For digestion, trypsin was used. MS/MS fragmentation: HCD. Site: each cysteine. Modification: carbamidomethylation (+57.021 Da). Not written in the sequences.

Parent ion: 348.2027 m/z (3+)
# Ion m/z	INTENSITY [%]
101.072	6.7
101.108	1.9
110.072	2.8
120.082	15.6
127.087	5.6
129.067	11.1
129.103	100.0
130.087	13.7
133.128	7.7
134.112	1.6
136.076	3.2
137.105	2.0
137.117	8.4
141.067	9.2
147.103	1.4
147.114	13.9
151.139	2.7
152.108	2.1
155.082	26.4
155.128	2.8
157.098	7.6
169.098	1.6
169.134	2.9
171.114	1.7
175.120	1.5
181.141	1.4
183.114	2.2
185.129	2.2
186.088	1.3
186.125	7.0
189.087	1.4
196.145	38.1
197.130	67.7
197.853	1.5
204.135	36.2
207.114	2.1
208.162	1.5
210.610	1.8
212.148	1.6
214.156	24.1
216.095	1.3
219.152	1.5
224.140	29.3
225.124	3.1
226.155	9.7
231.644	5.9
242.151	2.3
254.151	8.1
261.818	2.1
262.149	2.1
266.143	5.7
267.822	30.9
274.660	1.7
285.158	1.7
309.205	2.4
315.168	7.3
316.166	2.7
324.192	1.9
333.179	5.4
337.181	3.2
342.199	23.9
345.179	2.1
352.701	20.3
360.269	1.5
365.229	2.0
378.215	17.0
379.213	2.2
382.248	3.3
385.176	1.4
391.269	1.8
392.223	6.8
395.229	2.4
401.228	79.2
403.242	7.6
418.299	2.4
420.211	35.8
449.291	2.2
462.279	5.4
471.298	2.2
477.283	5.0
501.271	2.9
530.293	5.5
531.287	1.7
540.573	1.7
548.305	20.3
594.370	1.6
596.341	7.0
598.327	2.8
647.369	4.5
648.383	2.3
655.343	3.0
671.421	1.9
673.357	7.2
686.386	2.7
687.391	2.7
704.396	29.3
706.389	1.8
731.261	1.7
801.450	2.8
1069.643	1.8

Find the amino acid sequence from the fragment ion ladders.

The precursor ion at m/z 348.2027 carries charge 3+, so its neutral mass is 1041.586 Da.

y ladder from the C-terminus, baseline water + proton = 19.018:
y1 147.114: +128.096 = K
y2 204.135: +57.021 = G
y3 333.179: +129.044 = E
y4 420.211: +87.032 = S
y5 548.305: +128.094 = K
y6 647.369: +99.064 = V
y7 704.396: +57.027 = G
y8 801.450: +97.054 = P
From the end of the y ladder to the whole peptide (MH+): 241.14 = a gap that could be L/I + Q

So far the sequence reads <gap 241.14>PGVKSEGK, with masses in place of the unread parts.

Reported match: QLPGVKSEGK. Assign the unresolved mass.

Gap 241.14 -> QL (241.143)
Its calculated mass is 1041.582 Da, and the precursor gives 1041.586.

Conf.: high
What each peak is:
101.072: a_1
101.108: imm K
127.087: int(PG-CO)
129.103: y_1-H2O
130.087: y_1-NH3
147.114: y_1
155.082: int(PG)
157.098: int(GV)
186.125: y_2-H2O
204.135: y_2
210.610: y_4^2
214.156: a_2
224.140: b_2-H2O
225.124: b_2-NH3
242.151: b_2
254.151: int(PGV)
266.143: y_5-NH3^2
267.822: y_8^3
274.660: y_5^2
315.168: y_3-H2O
324.192: y_6^2
333.179: y_3
342.199: p-H2O^3
345.179: int(KSE)
352.701: y_7^2
378.215: b_4-H2O
382.248: int(PGVK)
392.223: y_8-H2O^2
401.228: y_8^2
420.211: y_4
477.283: b_5-H2O
530.293: y_5-H2O
548.305: y_5
647.369: y_6
686.386: y_7-H2O
704.396: y_7
801.450: y_8